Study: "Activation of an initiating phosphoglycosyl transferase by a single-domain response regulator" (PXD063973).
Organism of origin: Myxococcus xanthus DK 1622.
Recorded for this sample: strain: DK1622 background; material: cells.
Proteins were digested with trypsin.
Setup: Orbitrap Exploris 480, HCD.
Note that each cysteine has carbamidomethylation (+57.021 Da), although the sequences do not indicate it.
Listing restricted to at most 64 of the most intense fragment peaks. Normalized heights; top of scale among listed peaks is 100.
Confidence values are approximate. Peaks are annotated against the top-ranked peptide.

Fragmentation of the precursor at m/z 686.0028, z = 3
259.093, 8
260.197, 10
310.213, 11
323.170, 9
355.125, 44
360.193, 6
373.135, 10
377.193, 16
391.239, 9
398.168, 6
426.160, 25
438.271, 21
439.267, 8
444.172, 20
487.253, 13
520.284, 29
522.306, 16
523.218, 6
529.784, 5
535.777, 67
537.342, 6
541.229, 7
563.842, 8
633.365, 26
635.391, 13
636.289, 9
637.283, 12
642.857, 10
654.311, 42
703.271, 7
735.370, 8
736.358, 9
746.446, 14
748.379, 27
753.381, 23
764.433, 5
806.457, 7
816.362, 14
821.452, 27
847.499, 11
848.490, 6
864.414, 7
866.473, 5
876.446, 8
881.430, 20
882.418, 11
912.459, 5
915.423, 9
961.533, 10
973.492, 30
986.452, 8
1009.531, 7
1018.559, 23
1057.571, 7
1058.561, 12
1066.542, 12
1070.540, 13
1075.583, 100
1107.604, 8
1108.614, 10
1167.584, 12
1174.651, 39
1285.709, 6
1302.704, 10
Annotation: 323.170: int. APPG; 487.253: y9^2; 520.284: y4; 535.777: y10^2; 703.271: b7; 748.379: y6; 816.362: b8; 876.446: y8; 915.423: b9; 973.492: y9; 986.452: b10; 1070.540: y10
Peptide call: N(deam)GSGWEALVAPPGAPMPFTR, probability 85%
Explained intensity: 23%
Bonds covered: 8 of 19
Neutral mass: 2054.987 Da
Order not fixed by the main ion series: N1-A7, G13-A14, P15-M16, P17-R20